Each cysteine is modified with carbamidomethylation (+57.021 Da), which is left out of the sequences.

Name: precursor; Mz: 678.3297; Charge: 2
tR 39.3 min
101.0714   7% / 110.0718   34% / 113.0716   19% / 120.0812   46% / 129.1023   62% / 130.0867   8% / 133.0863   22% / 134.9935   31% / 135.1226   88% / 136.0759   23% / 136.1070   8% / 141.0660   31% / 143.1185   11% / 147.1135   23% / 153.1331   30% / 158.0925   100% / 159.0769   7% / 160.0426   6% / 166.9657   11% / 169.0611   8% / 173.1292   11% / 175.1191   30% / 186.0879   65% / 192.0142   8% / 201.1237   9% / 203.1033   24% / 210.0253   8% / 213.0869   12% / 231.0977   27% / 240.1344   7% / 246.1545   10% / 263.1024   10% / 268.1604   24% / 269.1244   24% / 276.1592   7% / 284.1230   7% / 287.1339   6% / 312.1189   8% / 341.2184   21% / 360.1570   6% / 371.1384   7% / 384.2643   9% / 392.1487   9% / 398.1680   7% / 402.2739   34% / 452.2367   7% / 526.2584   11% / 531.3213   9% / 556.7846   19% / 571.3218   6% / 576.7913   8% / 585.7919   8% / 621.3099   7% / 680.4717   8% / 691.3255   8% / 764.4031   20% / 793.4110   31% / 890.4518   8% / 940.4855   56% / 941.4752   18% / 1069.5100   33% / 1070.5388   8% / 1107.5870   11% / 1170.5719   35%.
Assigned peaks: imm. F = 120.0812 | y1-H2O = 135.1226 | y1-NH3 = 136.1070 | y1 = 153.1331 | a2 = 158.0925 | b2-NH3 = 169.0611 | b2 = 186.0879 | internal TE-CO = 203.1033 | internal TE-H2O = 213.0869 | internal TE = 231.0977 | internal FD = 263.1024 | y2 = 268.1604 | b3-H2O = 269.1244 | b3 = 287.1339 | y3-H2O = 384.2643 | internal EFD = 392.1487 | b4-H2O = 398.1680 | y3 = 402.2739 | y8-H2O^2+ = 526.2584 | y4 = 531.3213 | y9-H2O^2+ = 576.7913 | y9^2+ = 585.7919 | y10^2+ = 621.3099 | y6 = 793.4110 | y7 = 940.4855 | y8 = 1069.5100 | y9 = 1170.5719
Interpretation: NATEFDFEK[Label:13C(6)]DK[Label:13C(6)] 99%
Modifications: a heavy SILAC label on K9 and a heavy SILAC label on K11 | Elemental formula: C47[13C]12H86N14O22 | Calculated monoisotopic mass: 1354.6444 Da | Cleavages seen: 9 of 10 | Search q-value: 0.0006 | Source protein: MORC family CW-type zinc finger protein 3 (Morc3, F7BJB9) | Location: 206-216 | Species: Mus musculus | Neutral mass: 1354.645 Da | Order not fixed by the main ion series: D6-F7

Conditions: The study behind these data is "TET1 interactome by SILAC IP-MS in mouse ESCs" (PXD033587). Species sampled: Mus musculus. The sample: material: embryonic stem cells; silac mix: Tet1 FLAG IP (light) vs empty vector IP (heavy). Proteolysis: trypsin. Note that the data were acquired on LTQ Orbitrap Velos with HCD fragmentation.